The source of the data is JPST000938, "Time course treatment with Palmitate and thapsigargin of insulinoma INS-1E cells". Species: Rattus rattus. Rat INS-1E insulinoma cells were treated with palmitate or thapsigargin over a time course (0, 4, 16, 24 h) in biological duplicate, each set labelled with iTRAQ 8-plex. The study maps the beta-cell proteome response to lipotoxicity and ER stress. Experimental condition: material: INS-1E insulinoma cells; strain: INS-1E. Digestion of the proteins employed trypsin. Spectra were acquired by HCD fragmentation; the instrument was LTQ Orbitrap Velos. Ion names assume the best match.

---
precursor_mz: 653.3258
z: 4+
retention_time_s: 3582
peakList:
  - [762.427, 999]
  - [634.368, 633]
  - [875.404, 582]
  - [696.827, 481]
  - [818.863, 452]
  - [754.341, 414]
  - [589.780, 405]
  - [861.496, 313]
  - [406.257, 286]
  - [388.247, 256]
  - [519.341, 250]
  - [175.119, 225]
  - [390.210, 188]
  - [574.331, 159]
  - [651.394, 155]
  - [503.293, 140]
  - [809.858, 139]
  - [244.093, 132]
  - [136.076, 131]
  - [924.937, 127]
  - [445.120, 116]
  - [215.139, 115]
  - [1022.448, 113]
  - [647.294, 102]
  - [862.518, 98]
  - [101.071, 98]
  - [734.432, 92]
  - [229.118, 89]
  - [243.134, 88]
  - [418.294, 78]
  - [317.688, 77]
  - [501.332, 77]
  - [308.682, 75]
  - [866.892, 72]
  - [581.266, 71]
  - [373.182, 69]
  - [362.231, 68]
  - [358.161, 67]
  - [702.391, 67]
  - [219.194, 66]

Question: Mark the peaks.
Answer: 101.071 [imm Q], 175.119 [y1+], 215.139 [int. LE-CO], 229.118 [int. LD], 243.134 [int. LE], 244.093 [int. DQ], 358.161 [int. LED], 373.182 [y3-NH3+], 390.210 [y3+], 406.257 [b1+], 501.332 [b2-H2O+], 503.293 [y4+], 519.341 [b2+], 574.331 [y5+], 581.266 [y9-NH3++], 589.780 [y9++], 634.368 [b3+], 647.294 [y10++], 696.827 [y11++], 702.391 [y6+], 734.432 [a4+], 754.341 [y12++], 762.427 [b4+], 809.858 [y13-H2O++], 818.863 [y13++], 861.496 [b5+], 866.892 [y14-NH3++], 875.404 [y14++], 924.937 [y15++], 1022.448 [y8+]

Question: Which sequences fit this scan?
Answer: [+304.2054]-TLDQVLEDVDRC[+57.0215]C[+57.0215]QALSQR
Chance of being right: 0.99

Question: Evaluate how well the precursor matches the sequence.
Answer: Error -4.0 ppm vs. calculated m/z 653.3284.

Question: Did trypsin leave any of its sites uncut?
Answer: 1 in total, after R11.

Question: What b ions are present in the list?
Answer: b1, b2, b3, b4 and b5.